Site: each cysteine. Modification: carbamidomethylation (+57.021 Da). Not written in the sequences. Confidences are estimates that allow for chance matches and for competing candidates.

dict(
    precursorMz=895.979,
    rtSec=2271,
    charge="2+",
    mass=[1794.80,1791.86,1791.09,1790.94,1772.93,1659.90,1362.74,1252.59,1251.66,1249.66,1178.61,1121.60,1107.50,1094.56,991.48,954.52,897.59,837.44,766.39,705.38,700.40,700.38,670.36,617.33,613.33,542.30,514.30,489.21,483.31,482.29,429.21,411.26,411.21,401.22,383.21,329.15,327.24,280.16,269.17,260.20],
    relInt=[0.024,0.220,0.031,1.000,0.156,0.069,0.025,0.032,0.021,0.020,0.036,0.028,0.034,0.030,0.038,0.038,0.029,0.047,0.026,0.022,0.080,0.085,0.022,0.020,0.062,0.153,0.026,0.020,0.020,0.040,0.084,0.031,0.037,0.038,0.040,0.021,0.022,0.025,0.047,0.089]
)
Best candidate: MPSIIAGLNGHPVEDIK (0.99)
Modifications: none | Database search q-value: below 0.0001 | Source protein: Endopygalactorunase (CCNA_00608, A0A0H3C448) | Observed mass: 1789.943 Da
What each peak is: 260.20 y2; 401.22 a4; 411.21 b4-H2O; 411.26 internal PSII; 429.21 b4; 482.29 internal PSIIA; 514.30 a5; 542.30 b5; 613.33 b6; 670.36 b7; 700.40 y6; 766.39 b15++; 837.44 y7; 954.52 b10; 991.48 y9-NH3; 1121.60 y10; 1178.61 y11; 1249.66 y12; 1362.74 y13; 1659.90 y16; 1790.94 precursor

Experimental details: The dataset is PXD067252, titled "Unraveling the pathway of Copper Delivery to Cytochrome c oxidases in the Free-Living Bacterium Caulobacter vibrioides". organism=Caulobacter vibrioides NA1000. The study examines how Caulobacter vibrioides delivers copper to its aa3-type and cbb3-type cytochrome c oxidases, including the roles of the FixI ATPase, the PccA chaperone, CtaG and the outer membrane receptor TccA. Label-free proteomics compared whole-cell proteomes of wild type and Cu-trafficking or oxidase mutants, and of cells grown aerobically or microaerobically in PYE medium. Experimental condition: strain: NA1000; material: whole cells. Digestion protease: trypsin. The mass spectrometer was timsTOF Pro.